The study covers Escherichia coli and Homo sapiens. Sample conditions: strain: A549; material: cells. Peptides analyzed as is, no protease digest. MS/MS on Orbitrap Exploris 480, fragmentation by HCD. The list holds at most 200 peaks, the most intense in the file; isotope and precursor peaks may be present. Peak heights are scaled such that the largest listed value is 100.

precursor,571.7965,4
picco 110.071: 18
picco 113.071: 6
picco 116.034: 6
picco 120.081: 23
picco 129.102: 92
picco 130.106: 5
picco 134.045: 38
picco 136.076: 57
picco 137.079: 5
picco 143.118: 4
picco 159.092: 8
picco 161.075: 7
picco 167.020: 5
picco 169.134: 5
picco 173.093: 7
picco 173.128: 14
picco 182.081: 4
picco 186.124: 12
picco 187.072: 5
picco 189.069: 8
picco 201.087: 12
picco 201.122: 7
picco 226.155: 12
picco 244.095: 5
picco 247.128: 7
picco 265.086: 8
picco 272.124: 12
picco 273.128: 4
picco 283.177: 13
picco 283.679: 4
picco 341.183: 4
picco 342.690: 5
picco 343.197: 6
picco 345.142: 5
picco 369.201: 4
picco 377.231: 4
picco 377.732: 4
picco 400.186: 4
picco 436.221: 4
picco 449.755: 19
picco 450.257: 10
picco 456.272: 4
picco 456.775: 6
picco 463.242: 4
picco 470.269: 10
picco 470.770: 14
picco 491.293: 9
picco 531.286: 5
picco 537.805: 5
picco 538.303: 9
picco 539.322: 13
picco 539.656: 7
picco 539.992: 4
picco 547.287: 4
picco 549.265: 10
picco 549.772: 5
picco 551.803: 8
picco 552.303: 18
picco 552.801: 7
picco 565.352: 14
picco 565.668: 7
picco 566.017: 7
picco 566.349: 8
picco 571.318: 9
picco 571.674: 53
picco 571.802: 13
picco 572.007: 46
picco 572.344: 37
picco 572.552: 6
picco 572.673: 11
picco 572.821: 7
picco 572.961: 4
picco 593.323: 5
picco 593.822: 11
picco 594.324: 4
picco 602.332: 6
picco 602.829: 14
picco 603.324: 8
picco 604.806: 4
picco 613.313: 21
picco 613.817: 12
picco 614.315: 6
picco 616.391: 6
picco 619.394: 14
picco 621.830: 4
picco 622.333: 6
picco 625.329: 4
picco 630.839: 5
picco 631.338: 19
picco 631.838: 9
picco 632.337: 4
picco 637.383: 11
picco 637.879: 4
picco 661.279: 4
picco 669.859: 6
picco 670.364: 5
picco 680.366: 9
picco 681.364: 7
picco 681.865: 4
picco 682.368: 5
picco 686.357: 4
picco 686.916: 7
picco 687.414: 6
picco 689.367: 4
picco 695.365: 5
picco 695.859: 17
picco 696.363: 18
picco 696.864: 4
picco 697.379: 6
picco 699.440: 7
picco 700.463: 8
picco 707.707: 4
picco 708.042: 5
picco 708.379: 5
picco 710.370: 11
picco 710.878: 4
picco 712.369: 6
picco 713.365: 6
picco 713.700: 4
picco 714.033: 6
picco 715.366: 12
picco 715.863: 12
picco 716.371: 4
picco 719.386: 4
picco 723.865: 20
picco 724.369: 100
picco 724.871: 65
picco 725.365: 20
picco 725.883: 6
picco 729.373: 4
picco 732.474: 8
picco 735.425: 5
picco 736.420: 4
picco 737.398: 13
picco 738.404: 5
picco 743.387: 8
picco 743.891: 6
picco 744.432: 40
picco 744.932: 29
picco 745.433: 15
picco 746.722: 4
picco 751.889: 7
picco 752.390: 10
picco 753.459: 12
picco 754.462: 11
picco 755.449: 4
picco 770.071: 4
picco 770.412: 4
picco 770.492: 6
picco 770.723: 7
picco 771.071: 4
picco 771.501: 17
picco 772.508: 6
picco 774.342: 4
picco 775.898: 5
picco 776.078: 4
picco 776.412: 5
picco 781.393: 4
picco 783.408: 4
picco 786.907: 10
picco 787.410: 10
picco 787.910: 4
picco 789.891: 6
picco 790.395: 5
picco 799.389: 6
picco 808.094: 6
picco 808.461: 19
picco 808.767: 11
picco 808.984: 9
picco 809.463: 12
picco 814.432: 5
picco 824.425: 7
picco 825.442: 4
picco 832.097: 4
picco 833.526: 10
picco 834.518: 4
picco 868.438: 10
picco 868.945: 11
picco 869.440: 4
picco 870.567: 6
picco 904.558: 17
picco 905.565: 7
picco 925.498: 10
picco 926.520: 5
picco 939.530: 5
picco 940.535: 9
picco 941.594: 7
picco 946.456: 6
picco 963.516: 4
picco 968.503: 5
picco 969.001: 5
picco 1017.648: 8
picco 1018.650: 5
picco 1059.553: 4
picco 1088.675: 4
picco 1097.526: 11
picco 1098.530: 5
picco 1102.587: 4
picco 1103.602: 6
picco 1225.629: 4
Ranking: {"YGKSLYSFIKGDTSGDYRKV": "99%"}
Molecular formula: C104H158N26O32; Theoretical neutral mass: 2283.1535 Da; Explained intensity: 19%; Bonds covered: 14 of 19; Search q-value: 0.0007; Source protein: Annexin A4 (ANXA4, P09525); Protein positions: 291-310; Observed mass: 2283.157 Da; Order not fixed by the main ion series: G2-K3, G11-D12, Y17-V20
Labelled peaks: [(120.08, "immonium F"), (136.08, "immonium Y"), (137.08, "immonium Y+i"), (283.18, "y4^2"), (283.68, "y4^2+i"), (369.20, "y6^2"), (436.22, "b4"), (463.24, "y8^2"), (531.29, "b5-H2O"), (549.27, "y10^2"), (549.77, "y10^2+i"), (565.35, "y4"), (604.81, "y11-NH3^2"), (613.31, "y11^2"), (613.82, "y11^2+i"), (614.32, "y11^2+2i"), (669.86, "y12^2"), (670.36, "y12^2+i"), (680.37, "y5"), (681.36, "y5+i"), (682.37, "y5+2i"), (707.71, "y19^3"), (708.04, "y19^3+i"), (708.38, "y19^3+2i"), (712.37, "b6"), (719.39, "y6-H2O"), (737.40, "y6"), (738.40, "y6+i"), (743.39, "y13^2"), (743.89, "y13^2+i"), (781.39, "b7-H2O"), (786.91, "y14^2"), (787.41, "y14^2+i"), (787.91, "y14^2+2i"), (799.39, "b7"), (824.43, "y7"), (868.44, "y15^2"), (868.95, "y15^2+i"), (869.44, "y15^2+2i"), (946.46, "b8"), (968.50, "y17^2"), (969.00, "y17^2+i"), (1059.55, "b9"), (1097.53, "y10"), (1098.53, "y10+i"), (1225.63, "y11")]